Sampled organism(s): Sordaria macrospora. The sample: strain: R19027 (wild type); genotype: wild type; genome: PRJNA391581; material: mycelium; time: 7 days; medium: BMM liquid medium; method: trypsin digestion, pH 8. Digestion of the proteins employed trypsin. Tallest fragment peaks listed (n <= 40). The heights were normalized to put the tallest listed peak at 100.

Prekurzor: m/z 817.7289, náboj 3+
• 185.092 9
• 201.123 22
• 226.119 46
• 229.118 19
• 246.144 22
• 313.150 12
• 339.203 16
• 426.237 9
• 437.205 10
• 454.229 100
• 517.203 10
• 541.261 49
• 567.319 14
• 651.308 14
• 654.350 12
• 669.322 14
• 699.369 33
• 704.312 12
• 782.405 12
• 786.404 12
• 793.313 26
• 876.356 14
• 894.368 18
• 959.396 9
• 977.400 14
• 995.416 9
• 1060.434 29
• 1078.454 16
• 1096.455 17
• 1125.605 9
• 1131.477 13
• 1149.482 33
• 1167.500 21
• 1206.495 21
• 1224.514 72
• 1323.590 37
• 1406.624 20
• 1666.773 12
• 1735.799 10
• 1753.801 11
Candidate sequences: {"YDHTFETTTAGVTIQSPQLDIN": "confident, 99%"}
Modifications: none | Theoretical neutral mass: 2450.1601 Da | Precursor error: +1.9 ppm | From protein: 5-oxoprolinase (SMACR_03136, A0A8S8ZXX1) | Organism: Sordaria macrospora | Observed mass: 2450.165 Da | Order not shown by the fragments: Y1-T4, F5-E6, T13-Q15, P17-D20, I21-N22
Ion assignments: 246.144 -> y(2) +IN, 699.369 -> y(6), 786.404 -> y(7) +S, 517.203 -> b(4), 793.313 -> b(6) +FE, 894.368 -> b(7) +T, 995.416 -> b(8) +T, 1096.455 -> b(9) +T, 1167.500 -> b(10) +A, 1224.514 -> b(11) +G, 1323.590 -> b(12) +V, 229.118 -> y(2)-NH3, 876.356 -> b(7)-H2O, 977.400 -> b(8)-H2O, 1078.454 -> b(9)-H2O, 1149.482 -> b(10)-H2O, 1206.495 -> b(11)-H2O, 1406.624 -> b(13)-H2O, 1735.799 -> b(16)-NH3, 185.092 -> internal-SP, 201.123 -> internal-VT, 226.119 -> internal-PQ, 313.150 -> internal-QSP, 339.203 -> internal-PQL, 426.237 -> internal-IQSP, 454.229 -> internal-PQLD, 567.319 -> internal-PQLDI